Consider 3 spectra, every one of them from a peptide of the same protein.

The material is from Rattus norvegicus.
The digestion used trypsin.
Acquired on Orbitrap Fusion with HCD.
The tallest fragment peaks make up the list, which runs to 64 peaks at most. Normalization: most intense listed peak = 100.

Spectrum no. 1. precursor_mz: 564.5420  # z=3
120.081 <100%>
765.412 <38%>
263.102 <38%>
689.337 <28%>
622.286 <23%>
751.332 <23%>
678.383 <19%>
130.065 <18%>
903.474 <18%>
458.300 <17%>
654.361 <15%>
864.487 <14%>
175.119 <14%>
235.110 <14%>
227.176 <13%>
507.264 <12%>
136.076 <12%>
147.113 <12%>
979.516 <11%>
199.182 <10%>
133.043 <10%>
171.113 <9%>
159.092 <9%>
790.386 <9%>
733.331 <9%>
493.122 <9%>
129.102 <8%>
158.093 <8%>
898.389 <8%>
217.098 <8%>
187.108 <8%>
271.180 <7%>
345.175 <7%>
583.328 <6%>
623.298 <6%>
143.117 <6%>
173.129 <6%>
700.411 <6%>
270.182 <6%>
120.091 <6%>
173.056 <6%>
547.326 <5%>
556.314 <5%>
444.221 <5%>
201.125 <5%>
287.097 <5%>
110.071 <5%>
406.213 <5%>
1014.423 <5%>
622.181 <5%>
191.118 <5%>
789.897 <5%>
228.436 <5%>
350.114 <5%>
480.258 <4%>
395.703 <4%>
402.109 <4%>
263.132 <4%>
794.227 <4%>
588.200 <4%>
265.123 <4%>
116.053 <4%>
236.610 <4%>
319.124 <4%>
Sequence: GDC(+57.02)C(+57.02)WDFEDTC(+57.02)VK
Confidence in the match: almost certain
Annotation: 120.081 imm. F | 129.102 y1-H2O | 133.043 imm. C(cam) | 147.113 y1 | 159.092 imm. W | 173.056 b2 | 406.213 y3 | 493.122 b4 | 507.264 y4 | 622.181 internal DC(+57.02)C(+57.02)W | 622.286 y5 | 733.331 y6-H2O | 751.332 y6 | 794.227 b6 | 898.389 y7

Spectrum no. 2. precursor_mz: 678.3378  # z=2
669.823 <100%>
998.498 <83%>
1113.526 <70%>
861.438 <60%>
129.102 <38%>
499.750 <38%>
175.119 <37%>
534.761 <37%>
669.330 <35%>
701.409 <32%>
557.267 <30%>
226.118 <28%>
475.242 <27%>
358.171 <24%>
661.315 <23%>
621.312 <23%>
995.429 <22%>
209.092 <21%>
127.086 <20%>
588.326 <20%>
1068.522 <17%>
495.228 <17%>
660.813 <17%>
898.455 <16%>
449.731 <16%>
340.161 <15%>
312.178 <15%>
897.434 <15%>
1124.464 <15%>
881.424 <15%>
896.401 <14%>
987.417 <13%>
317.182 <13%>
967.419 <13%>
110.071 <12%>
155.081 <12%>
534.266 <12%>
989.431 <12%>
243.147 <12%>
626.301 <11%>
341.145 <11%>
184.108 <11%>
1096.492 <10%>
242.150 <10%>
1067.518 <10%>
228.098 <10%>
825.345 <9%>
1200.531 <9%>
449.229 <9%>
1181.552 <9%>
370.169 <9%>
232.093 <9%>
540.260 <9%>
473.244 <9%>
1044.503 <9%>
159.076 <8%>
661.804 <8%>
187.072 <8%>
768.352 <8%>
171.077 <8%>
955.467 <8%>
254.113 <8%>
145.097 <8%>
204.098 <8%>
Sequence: NKDHC(+57.02)LLYHR
Confidence in the match: almost certain
Annotation: 110.071 imm. H | 175.119 y1 | 226.118 b2-NH3 | 243.147 b2 | 312.178 y2 | 340.161 b3-H2O | 341.145 b3-NH3 | 358.171 b3 | 475.242 y3 | 495.228 b4 | 499.750 y7^2 | 557.267 y8^2 | 588.326 y4 | 621.312 y9^2 | 669.330 parent-H2O^2 | 669.823 parent-NH3^2 | 701.409 y5 | 768.352 b6 | 861.438 y6 | 881.424 b7 | 998.498 y7 | 1044.503 b8 | 1096.492 y8-NH3 | 1113.526 y8 | 1181.552 b9

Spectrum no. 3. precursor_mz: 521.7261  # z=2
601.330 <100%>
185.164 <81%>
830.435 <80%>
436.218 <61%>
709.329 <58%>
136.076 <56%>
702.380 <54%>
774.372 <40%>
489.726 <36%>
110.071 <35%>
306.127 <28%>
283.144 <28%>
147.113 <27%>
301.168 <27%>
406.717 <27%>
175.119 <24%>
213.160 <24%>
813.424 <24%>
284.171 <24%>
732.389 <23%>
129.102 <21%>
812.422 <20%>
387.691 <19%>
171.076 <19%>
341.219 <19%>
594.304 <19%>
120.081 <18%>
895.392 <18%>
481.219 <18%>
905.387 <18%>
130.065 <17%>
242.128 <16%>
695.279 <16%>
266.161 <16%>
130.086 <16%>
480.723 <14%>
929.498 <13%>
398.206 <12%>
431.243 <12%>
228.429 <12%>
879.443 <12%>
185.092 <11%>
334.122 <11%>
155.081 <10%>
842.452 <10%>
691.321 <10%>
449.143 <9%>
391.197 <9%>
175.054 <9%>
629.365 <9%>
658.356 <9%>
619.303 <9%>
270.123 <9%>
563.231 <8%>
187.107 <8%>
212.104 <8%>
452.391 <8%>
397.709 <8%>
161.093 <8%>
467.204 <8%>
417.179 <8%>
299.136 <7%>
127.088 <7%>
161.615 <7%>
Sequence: M(+15.99)WDYFHK
Confidence in the match: almost certain
Annotation: 110.071 imm. H | 120.081 imm. F | 129.102 y1-H2O | 130.086 y1-NH3 | 136.076 imm. Y | 147.113 y1 | 266.161 y2-H2O | 270.123 b2-CH4SO | 284.171 y2 | 306.127 a2 | 334.122 b2 | 431.243 y3 | 449.143 b3 | 489.726 parent-CH4SO^2 | 594.304 y4 | 691.321 y5-H2O | 695.279 b5-CH4SO | 709.329 y5
Probable co-eluting peptide: LVQTPLTDR, 2+, precursor 521.80. Ions: 175.119 y1 | 213.160 b2 | 341.219 b3 | 601.330 y5 | 702.380 y6 | 830.435 y7 | 929.498 y8

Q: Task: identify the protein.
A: Ectonucleotide pyrophosphatase/phosphodiesterase family member 3 (Enpp3, P97675).

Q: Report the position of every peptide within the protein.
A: GDCCWDFEDTCVK (80-92), NKDHCLLYHR (619-628), MWDYFHK (724-730).

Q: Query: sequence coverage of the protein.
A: 30 of 875 residues (3%).